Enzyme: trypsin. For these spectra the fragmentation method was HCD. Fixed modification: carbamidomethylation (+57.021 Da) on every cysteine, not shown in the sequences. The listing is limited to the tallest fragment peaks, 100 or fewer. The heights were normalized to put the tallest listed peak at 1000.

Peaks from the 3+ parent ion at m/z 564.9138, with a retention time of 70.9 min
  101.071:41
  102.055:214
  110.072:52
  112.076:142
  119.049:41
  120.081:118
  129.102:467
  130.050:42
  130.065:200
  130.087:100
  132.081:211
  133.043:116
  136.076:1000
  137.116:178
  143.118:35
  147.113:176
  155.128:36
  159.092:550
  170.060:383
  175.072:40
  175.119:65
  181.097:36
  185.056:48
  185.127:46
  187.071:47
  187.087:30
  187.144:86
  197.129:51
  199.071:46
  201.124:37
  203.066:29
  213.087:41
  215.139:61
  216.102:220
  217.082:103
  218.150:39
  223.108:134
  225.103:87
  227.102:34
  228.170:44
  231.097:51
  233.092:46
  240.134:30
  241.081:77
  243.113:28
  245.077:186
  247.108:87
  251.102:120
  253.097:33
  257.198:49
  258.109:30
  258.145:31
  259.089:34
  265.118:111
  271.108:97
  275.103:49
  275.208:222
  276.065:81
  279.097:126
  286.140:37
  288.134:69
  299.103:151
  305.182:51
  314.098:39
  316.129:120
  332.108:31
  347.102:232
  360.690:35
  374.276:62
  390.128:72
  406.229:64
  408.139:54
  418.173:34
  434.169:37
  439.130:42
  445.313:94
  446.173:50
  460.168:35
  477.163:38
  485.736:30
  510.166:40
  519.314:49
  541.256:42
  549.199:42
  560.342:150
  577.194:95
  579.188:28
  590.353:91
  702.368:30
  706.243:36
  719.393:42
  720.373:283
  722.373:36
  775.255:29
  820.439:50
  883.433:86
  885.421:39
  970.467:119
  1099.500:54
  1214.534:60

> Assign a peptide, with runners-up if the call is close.
1. WEYDESYCDAVKK	99%

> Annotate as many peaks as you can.
| m/z | ion |
|---|---|
| 147.113 | y1 |
| 275.208 | y2 |
| 374.276 | y3 |
| 445.313 | y4 |
| 560.342 | y5 |
| 720.373 | y6 |
| 360.690 | y6++ |
| 883.433 | y7 |
| 970.467 | y8 |
| 485.736 | y8++ |
| 1099.500 | y9 |
| 1214.534 | y10 |
| 316.129 | b2 |
| 129.102 | y1-H2O |
| 130.087 | y1-NH3 |
| 257.198 | y2-H2O |
| 541.256 | y9-H2O++ |
| 288.134 | a2 |
| 286.140 | int. DAV |
| 314.098 | int. DES-H2O |
| 332.108 | int. DES |
| 347.102 | int. CDA |
| 390.128 | int. EYD-H2O |
| 408.139 | int. EYD |
| 439.130 | int. YCD |
| 446.173 | int. CDAV |
| 510.166 | int. YCDA |
| 102.055 | imm. E |
| 133.043 | imm. C(cam) |
| 136.076 | imm. Y |
| 159.092 | imm. W |